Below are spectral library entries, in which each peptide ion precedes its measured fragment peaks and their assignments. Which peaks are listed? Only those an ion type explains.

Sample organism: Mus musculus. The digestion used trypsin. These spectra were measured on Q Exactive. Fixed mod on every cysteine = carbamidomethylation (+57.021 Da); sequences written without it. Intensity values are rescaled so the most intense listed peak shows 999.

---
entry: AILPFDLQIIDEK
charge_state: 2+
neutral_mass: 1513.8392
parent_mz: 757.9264
data:
  120.081: 88  # immonium F
  129.102: 113  # y1-H2O+
  130.086: 66  # y1-NH3+
  147.113: 103  # y1+
  157.133: 875  # a2+
  183.149: 71  # internal-LP-CO
  185.128: 999  # b2+
  211.144: 60  # internal-LP
  217.133: 411  # internal-PF-CO
  229.118: 56  # internal-DL
  242.149: 103  # internal-LQ
  245.128: 157  # internal-PF
  258.144: 208  # y2-H2O+
  276.155: 238  # y2+
  298.212: 77  # b3+
  355.232: 49  # internal-LQI
  357.177: 85  # internal-DLQ
  360.155: 445  # internal-PFD
  391.181: 176  # y3+
  470.259: 99  # internal-DLQI
  473.239: 178  # internal-LPFD
  504.265: 196  # y4+
  601.298: 294  # internal-PFDLQ
  609.323: 308  # y10++
  617.347: 193  # y5+
  714.382: 258  # internal-PFDLQI
  728.384: 68  # y6-NH3+
  745.409: 90  # y6+
  858.491: 139  # y7+
  973.518: 290  # y8+
  1120.587: 207  # y9+
  1217.640: 361  # y10+
Probability correct: 99%

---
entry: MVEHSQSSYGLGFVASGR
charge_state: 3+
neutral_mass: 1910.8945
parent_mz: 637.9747
data:
  136.076: 463  # immonium Y
  158.091: 105  # y1-NH3+
  175.119: 402  # y1+
  201.123: 204  # internal-VE-CO
  228.134: 101  # internal-GLG
  229.117: 196  # internal-VE
  319.172: 144  # y3+
  390.209: 637  # y4+
  489.279: 549  # y5+
  497.215: 105  # b4+
  636.346: 289  # y6+
  693.367: 999  # y7+
  806.461: 238  # y8+
  863.475: 257  # y9+
  868.356: 141  # b8-H2O+
  886.382: 107  # b8+
  1106.458: 328  # b10+
Probability correct: 99%